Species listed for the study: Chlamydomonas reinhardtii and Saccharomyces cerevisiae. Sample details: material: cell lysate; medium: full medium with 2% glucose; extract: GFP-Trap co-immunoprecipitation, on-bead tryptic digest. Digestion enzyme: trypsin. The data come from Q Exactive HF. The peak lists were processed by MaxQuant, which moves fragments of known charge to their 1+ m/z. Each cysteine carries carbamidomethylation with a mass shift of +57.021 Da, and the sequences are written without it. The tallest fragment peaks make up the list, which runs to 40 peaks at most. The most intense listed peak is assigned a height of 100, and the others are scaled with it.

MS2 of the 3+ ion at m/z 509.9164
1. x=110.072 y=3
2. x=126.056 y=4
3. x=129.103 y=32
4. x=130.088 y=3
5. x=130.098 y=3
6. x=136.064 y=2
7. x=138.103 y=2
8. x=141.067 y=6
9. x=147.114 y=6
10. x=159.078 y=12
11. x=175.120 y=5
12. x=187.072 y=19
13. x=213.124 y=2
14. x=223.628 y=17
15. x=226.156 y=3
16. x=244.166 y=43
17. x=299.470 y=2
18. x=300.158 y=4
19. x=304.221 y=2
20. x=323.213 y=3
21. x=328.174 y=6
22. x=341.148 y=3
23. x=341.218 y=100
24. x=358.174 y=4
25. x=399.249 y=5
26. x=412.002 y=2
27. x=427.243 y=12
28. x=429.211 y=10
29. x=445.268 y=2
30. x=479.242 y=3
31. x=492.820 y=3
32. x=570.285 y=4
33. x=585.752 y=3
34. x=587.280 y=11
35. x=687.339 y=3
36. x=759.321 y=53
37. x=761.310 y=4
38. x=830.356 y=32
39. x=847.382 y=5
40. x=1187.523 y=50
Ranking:
#1 RGNVCGDAKNDPPK (prob. 99%)
Calculated monoisotopic mass: 1526.7260 Da
Intensity explained: 83%
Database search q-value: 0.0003
Species: Saccharomyces cerevisiae
Measured neutral mass: 1526.727 Da
Assigned peaks: 129.103 y1-H2O; 130.088 y1-NH3; 147.114 y1; 159.078 int DA-CO; 187.072 int DA; 226.156 y2-H2O; 244.166 y2; 328.174 b3; 341.218 y3; 358.174 int KND; 399.249 a4; 427.243 b4; 429.211 int DAKN; 570.285 y5; 585.752 b11-NH3++; 587.280 b5; 759.321 b7; 830.356 b8; 1187.523 b11